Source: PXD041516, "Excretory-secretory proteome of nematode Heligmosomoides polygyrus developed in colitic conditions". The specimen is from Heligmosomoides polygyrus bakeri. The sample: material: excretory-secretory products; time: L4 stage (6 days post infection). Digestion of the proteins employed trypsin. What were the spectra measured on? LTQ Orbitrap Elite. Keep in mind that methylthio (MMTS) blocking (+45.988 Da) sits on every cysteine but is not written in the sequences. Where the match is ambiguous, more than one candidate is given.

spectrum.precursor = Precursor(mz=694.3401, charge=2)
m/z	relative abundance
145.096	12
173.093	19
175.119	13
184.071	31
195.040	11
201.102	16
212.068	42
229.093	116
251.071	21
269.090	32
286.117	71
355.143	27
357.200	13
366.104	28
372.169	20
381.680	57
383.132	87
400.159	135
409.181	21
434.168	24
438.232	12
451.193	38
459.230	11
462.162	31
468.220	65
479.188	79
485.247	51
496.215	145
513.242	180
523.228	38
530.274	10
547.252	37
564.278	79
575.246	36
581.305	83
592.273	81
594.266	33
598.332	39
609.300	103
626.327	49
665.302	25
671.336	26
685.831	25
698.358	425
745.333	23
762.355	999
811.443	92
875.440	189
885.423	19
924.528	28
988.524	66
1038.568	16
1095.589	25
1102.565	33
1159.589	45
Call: NNGNLLPAASNM(+15.99)R - 99%
Modifications: oxidation on M12
Formula: C55H94N20O20S
Mass error: -1.3 ppm
Intensity explained: 79%
Bond coverage: 9 of 12
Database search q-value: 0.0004
Taxon: Heligmosomoides polygyrus
Residues the ladder does not order: S10-M12
Identified fragments: 175.119: y1 | 523.228: y4 | 594.266: y5 | 665.302: y6 | 762.355: y7 | 381.680: y7^2+ | 875.440: y8 | 988.524: y9 | 1102.565: y10 | 1159.589: y11 | 229.093: b2 | 286.117: b3 | 400.159: b4 | 513.242: b5 | 626.327: b6 | 459.230: y4-CH4SO | 698.358: y7-CH4SO | 745.333: y7-NH3 | 811.443: y8-CH4SO | 924.528: y9-CH4SO | 1038.568: y10-CH4SO | 1095.589: y11-CH4SO | 212.068: b2-NH3 | 269.090: b3-NH3 | 383.132: b4-NH3 | 496.215: b5-NH3 | 609.300: b6-NH3 | 485.247: a5 | 598.332: a6 | 685.831: precursor-NH3^2+